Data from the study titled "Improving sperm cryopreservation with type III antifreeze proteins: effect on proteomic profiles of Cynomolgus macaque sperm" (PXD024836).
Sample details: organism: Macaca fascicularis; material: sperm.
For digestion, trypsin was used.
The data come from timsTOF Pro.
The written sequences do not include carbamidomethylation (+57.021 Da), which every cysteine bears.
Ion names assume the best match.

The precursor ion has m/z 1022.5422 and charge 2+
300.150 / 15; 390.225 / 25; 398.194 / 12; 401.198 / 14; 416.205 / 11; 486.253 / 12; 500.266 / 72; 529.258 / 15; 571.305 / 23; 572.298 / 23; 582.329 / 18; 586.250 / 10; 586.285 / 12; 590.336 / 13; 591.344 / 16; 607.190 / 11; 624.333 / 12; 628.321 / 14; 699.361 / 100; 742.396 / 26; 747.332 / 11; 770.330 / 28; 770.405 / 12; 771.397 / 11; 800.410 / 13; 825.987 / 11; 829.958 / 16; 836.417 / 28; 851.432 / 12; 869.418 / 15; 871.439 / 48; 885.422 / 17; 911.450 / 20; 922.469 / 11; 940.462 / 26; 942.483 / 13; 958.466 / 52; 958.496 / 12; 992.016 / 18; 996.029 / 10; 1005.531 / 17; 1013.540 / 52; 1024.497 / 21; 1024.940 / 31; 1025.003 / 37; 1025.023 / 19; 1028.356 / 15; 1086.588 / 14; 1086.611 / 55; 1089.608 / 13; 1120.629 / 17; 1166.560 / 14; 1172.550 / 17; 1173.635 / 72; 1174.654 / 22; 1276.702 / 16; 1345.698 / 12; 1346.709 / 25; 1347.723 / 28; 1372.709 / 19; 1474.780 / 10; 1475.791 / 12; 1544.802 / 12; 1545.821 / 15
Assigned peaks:
ion	m/z
y(4)	390.225
y(6)	590.336
y(12)	1086.611
y(13)	1173.635
y(15)	1345.698
y(18)	1544.802
b(5)	500.266
b(6)	571.305
b(7)	628.321
b(8)	699.361
b(9)	770.405
b(10)	871.439
b(11)	958.496
b(11)-H2O	940.462
p-H2O²⁺	1013.540
Best candidate: TDVAIAGAATSPATGAVSIAATK [90%]
Precursor mass error: -7.3 ppm
Share of listed intensity explained: 39%
Cleavages seen: 9 of 22
Measured neutral mass: 2043.070 Da